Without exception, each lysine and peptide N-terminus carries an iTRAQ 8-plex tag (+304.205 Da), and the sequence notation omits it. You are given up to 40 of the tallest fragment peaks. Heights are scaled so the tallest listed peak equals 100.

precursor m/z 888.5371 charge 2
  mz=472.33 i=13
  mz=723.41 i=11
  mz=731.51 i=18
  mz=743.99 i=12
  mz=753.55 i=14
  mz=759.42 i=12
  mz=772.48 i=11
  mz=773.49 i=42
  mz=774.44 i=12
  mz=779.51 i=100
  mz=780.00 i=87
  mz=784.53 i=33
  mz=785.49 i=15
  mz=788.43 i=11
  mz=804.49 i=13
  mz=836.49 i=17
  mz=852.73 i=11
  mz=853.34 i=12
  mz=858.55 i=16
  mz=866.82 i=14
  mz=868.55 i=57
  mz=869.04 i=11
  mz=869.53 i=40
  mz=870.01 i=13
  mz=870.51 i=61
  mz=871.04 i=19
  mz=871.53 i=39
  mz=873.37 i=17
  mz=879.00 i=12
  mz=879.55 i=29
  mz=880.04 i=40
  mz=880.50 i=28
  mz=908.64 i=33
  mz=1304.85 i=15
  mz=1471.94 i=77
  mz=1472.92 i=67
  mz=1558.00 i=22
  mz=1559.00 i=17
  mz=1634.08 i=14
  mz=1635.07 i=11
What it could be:
1. GNKPWISLPR - 0.60
Neutral mass: 1775.060 Da
Peak labels: 472.33 y4+, 868.55 y7+, 908.64 b3+, 1304.85 b6+, 879.55 prec-H2O++

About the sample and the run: The origin of the sample is Rattus norvegicus. Affinity purification of Flag-tagged MEF2A from primary neonatal rat cardiomyocytes was used to define the MEF2A interactome. Cleaved with trypsin. Setup: Orbitrap Fusion, CID. Fragment masses are of low resolution, good to about 0.5 m/z.